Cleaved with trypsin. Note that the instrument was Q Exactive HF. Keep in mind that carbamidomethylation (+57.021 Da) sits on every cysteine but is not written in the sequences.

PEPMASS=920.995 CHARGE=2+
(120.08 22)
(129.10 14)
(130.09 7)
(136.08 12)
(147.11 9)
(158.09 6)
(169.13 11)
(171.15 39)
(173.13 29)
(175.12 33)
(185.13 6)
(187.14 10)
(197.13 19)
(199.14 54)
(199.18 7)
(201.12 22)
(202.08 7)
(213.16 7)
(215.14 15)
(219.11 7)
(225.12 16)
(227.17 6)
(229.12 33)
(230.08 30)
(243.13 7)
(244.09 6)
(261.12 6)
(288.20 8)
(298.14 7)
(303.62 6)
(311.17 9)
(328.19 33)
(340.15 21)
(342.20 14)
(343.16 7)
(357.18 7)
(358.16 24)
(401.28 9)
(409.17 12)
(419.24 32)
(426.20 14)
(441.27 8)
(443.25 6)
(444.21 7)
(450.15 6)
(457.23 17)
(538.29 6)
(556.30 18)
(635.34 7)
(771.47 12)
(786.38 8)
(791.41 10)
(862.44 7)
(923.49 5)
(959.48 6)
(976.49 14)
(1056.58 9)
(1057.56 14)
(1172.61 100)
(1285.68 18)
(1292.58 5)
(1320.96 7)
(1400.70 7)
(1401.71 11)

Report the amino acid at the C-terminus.
Arginine [R].

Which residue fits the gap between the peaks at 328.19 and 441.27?
The gap is 113.08, which matches leucine or isoleucine (L/I), residue mass 113.08.

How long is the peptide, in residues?
17 amino acid residues.

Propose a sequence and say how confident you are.
VVELDIPVNAGSIDMLR
Chance of being right: 0.99

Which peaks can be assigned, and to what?
| m/z | ion |
|---|---|
| 158.09 | y1-17 |
| 169.13 | int. PV-28 |
| 171.15 | a2 |
| 173.13 | int. SI-28 |
| 175.12 | y1 |
| 197.13 | int. PV |
| 199.14 | b2 |
| 201.12 | int. SI |
| 215.14 | int. EL-28 |
| 225.12 | int. EL-18 |
| 229.12 | int. VE |
| 243.13 | int. EL |
| 288.20 | y2 |
| 311.17 | int. PVN |
| 328.19 | b3 |
| 340.15 | int. ELD-18 |
| 342.20 | int. VEL |
| 358.16 | int. ELD |
| 419.24 | y3 |
| 441.27 | b4 |
| 457.23 | int. VELD |
| 538.29 | y10^2 |
| 556.30 | b5 |
| 791.41 | y7 |
| 862.44 | y8 |
| 959.48 | y9-17 |
| 976.49 | y9 |
| 1057.56 | y10-18 |
| 1172.61 | y11 |
| 1285.68 | y12 |
| 1400.70 | y13 |
| 1401.71 | y13 iso1 |

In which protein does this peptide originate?
Diaminopimelate decarboxylase (lysA, B4EUS9, Proteus mirabilis), residues 105 to 121.

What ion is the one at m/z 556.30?
That's b5 at m/z 556.30, in other words the first 5 residues (VVELD), charge 1+.